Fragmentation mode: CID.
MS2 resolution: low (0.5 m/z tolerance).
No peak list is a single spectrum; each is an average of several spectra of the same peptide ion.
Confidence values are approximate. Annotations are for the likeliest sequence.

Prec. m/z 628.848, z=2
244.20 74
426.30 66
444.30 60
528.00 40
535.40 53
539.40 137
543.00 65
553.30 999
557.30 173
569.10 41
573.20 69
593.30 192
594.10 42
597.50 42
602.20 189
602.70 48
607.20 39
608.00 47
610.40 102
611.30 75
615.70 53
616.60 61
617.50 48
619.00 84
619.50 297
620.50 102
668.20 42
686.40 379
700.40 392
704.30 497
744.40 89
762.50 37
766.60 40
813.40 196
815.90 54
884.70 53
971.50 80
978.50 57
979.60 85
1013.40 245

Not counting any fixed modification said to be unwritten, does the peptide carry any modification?
Nope.

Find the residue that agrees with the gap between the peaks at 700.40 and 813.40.
The residue matching the gap of 113.00 is leucine or isoleucine (L/I), residue mass 113.08.

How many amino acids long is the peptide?
12 residues in total.

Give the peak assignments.
y2 +PK: 244.20
y5 +PPD: 553.30
y6 +F: 700.40
y7 +L: 813.40
y9 +SA: 971.50
y10²⁺ +L: 543.00
b5: 444.30
b6 +L: 557.30
b7 +F: 704.30
b10 +PPD: 1013.40
y5-H2O: 535.40
b5-H2O: 426.30
b6-H2O: 539.40
b7-H2O: 686.40

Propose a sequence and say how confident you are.
TALSALFPPDPK
How sure: almost certain, 99%

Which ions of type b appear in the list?
b5, b6, b7 and b10.

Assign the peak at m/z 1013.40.
At m/z 1013.40: b10, corresponding to the first 10 residues (TALSALFPPD), charge 1+.

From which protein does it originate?
U3 small nucleolar ribonucleoprotein protein imp4 (imp4, O13823), residues 202 to 213.